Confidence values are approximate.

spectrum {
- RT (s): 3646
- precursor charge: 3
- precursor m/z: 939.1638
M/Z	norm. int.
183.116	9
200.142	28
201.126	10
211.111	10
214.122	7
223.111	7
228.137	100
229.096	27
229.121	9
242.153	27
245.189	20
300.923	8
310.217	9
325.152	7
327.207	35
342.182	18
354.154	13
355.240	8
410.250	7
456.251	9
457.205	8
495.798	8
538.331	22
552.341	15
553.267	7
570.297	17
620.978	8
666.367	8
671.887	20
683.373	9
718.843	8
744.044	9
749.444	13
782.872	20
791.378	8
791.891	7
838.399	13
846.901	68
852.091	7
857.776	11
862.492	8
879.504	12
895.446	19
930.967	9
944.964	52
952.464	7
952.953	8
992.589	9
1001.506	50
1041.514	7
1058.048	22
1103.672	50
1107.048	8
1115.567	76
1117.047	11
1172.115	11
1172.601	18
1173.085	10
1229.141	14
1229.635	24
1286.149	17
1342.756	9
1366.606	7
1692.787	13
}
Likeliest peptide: LNVYGGTEHEHQAQQPVLLDINNLI - 0.90
PTMs: none; Elemental formula: C124H195N35O40; Calculated mass: 2814.4301 Da; Precursor error: +14.0 ppm; Source protein: Large ribosomal subunit protein uL13 (rplM, A0A2R7ZU51); Protein positions: 123-147; Precursor neutral mass: 2814.470 Da; Stretches of unproven order: L1-N2, Y4-A13, P16-V17
Annotation: 200.142 a(2), 201.126 int. LD-28, 211.111 b(2)-17, 214.122 int. NV, 228.137 b(2), 229.096 int. NN, 229.121 int. LD, 245.189 y(2), 310.217 int. PVL, 327.207 b(3), 342.182 int. INN, 456.251 y(4)-17, 538.331 int. PVLLD, 718.843 b(13)^2, 782.872 b(14)^2, 846.901 b(15)^2, 944.964 b(17)^2, 1001.506 b(18)^2, 1058.048 b(19)^2, 1107.048 b(20)-17^2, 1115.567 b(20)^2, 1172.115 b(21)^2, 1286.149 b(23)^2, 1692.787 b(15)

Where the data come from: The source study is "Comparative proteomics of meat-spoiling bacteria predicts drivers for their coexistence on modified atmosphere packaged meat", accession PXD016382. Conditions of this sample: material: bacterial cells; medium: meat simulation medium; time: exponential growth phase. enzyme=trypsin. The measurements used Q Exactive HF-X as the mass spectrometer and HCD for fragmentation.